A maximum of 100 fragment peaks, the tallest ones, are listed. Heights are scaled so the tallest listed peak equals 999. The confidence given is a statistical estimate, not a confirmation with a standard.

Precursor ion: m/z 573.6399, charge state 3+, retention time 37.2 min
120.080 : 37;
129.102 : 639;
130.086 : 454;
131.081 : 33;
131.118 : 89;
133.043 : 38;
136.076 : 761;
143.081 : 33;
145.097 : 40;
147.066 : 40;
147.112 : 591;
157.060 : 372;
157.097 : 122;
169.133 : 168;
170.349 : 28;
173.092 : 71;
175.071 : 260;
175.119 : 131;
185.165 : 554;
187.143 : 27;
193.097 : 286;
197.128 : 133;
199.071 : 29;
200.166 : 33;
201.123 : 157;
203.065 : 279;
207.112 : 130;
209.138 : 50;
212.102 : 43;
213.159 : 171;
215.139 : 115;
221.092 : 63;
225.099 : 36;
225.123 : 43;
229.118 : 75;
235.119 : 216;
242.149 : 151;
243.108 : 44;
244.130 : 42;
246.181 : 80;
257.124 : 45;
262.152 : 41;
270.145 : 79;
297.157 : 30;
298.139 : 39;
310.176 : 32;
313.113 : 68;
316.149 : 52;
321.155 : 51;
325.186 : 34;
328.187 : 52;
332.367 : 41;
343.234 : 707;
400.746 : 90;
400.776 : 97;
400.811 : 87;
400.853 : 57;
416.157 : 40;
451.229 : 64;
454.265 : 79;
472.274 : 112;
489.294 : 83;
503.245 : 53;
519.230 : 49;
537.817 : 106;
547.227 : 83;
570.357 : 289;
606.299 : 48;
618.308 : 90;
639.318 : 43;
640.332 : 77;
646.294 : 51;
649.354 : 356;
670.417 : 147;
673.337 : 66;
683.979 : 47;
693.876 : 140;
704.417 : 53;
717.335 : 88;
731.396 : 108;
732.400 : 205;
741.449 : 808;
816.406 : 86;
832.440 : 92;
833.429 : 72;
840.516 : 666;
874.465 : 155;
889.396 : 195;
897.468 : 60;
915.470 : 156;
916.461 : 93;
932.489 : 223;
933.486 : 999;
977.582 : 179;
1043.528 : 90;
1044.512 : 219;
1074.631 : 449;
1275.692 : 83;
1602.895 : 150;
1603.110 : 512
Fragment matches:
147.11,y1 +K
246.18,y2 +V
343.23,y3 +P
472.27,y4 +E
670.42,y6 +VV
741.45,y7 +A
840.52,y8 +V
977.58,y9 +H
489.29,y9^2
1074.63,y10 +P
537.82,y10^2
1275.69,y12 +NS
203.07,b2 +SD
316.15,b3 +I
129.10,y1-18
130.09,y1-17
454.27,y4-18
693.88,y13-17^2
298.14,b3-18
175.07,a2
310.18,internal VVE-18
328.19,internal VVE
Putative IDs:
1. SDIQNSPHVAVVEPVK (confidence 99%)
Modified residues: none; Chemical formula: C75H123N21O25; Calculated mass: 1717.8999 Da; Matched intensity: 38%; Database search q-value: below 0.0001; Protein match: Dymeclin (A0A3Q0KI24); Residues: 266-281; Residues whose order the peaks leave open: S1-D2, N5-S6

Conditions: The sample was taken from Schistosoma mansoni. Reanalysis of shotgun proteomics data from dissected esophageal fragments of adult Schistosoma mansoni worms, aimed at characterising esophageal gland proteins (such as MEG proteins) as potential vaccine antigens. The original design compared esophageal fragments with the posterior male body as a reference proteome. Recorded for this sample: material: esophageal fragment of adult worm; time: adult, 45 days after mouse infection. Protein cleavage by trypsin. Note that the instrument was Q Exactive HF.